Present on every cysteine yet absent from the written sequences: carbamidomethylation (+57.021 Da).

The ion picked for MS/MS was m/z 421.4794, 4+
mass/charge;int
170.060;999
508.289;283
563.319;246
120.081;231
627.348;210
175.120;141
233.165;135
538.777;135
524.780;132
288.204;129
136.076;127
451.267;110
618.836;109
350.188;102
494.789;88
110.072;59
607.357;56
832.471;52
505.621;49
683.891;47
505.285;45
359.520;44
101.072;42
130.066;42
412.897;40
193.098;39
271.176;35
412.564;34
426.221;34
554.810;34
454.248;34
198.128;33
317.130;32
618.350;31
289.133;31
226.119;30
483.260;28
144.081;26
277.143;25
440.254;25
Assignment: no reliable match
Neutral mass: 1681.888 Da

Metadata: The sample derives from Homo sapiens. An ex vivo human osteochondral explant model of post-traumatic osteoarthritis was used to study how injury plus inflammatory cytokines, with or without dexamethasone, affect cartilage and bone catabolism, and to find biomarkers of disease and drug response. Explants from several donors were left untreated, given dexamethasone, injured and exposed to TNF-alpha/IL-6/sIL-6R, or injured plus cytokines plus dexamethasone for 21 days. Pooled culture medium and cartilage tissue were analysed by label-free proteomics. The sample: material: articular cartilage; clinical group: normal (Collins grade 0-1); treatment: no treatment; time: 21 days culture; medium: low-glucose phenol red-free DMEM. Digestion enzyme: trypsin. Mass spectrometer Q Exactive HF-X, fragmentation HCD.